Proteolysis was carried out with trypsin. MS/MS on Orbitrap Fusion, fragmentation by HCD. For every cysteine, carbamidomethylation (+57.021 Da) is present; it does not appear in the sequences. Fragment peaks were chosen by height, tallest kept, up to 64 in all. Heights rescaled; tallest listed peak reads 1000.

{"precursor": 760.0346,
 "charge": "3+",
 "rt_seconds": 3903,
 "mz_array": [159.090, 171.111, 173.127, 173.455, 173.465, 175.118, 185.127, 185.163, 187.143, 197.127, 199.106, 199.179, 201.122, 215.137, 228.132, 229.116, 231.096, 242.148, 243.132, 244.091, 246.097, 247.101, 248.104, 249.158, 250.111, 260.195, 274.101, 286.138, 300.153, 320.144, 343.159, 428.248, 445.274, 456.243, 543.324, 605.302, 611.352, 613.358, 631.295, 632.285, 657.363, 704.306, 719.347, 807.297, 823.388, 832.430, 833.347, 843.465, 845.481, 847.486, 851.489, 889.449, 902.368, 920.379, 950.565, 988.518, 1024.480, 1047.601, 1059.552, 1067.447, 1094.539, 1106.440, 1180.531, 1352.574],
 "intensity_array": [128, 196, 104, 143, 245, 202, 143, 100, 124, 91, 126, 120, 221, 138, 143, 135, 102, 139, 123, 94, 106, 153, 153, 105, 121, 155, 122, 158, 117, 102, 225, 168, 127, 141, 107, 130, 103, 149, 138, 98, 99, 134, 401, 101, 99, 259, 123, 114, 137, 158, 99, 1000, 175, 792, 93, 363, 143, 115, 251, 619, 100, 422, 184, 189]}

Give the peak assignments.
260.195 y2 +IK, 445.274 y4 +GQ, 605.302 y5 +C, 719.347 y6 +N, 832.430 y7 +L, 889.449 y8 +G, 988.518 y9 +V, 1059.552 y10 +A, 274.101 b3 +SGE, 807.297 b8, 920.379 b9 +I, 1106.440 b11 +AD, 428.248 y4-NH3, 902.368 b9-H2O, 228.132 internal AVG, 300.153 internal IAD

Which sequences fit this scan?
SGETEDSTIADIAVGLNCGQIK, probability 0.99

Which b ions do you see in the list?
b3, b8, b9 and b11.

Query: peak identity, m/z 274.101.
The annotation at m/z 274.101 is b3, which stands for the first 3 residues (SGE), charge 1+.